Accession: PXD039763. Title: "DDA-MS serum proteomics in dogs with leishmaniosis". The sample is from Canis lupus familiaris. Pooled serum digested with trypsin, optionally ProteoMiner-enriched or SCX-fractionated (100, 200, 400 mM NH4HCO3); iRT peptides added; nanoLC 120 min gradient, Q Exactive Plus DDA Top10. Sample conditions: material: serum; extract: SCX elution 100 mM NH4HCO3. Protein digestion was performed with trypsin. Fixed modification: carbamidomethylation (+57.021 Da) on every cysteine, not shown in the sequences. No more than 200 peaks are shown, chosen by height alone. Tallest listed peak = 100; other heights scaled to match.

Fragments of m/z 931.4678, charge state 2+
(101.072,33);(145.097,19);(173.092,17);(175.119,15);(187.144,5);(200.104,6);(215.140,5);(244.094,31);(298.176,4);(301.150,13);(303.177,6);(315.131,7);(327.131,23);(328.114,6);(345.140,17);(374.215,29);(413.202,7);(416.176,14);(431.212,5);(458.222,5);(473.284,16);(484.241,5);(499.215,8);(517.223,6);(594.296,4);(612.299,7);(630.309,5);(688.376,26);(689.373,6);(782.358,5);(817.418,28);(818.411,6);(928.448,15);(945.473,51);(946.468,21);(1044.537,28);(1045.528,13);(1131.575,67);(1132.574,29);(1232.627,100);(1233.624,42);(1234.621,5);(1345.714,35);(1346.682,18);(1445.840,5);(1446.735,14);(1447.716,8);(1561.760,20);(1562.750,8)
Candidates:
- TAQDTLTSVQESQVAQR - 99%
Modified residues: none
Chemical formula: C75H128N24O31
Monoisotopic mass: 1860.9177 Da
Error: +1.8 ppm
Share of listed intensity explained: 92%
Bond coverage: 14 of 16
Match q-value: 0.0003
Species: Canis lupus
Stretches of unproven order: T1-A2, S12-Q13
Peak identities: y1 = 175.119; y2 = 303.177; y3 = 374.215; y4 = 473.284; y6 = 688.376; y7 = 817.418; y8 = 945.473; y9 = 1044.537; y10 = 1131.575; y11 = 1232.627; y12 = 1345.714; y13 = 1446.735; y14 = 1561.760; b2 = 173.092; b3 = 301.150; b4 = 416.176; b5 = 517.223; b6 = 630.309; b10 = 1045.528; y8-NH3 = 928.448; b5-H2O = 499.215; b6-H2O = 612.299; a2 = 145.097; int. TL-CO = 187.144; int. AQ = 200.104; int. TL = 215.140; int. QD = 244.094; int. AQD = 315.131; int. QDT-H2O = 327.131; int. QDT = 345.140; int. DTLT = 431.212; int. QDTL = 458.222; imm Q = 101.072; y6 13C = 689.373; y8 13C = 946.468; y10 13C = 1132.574; y11 13C = 1233.624; y11 13C2 = 1234.621; y14 13C = 1562.750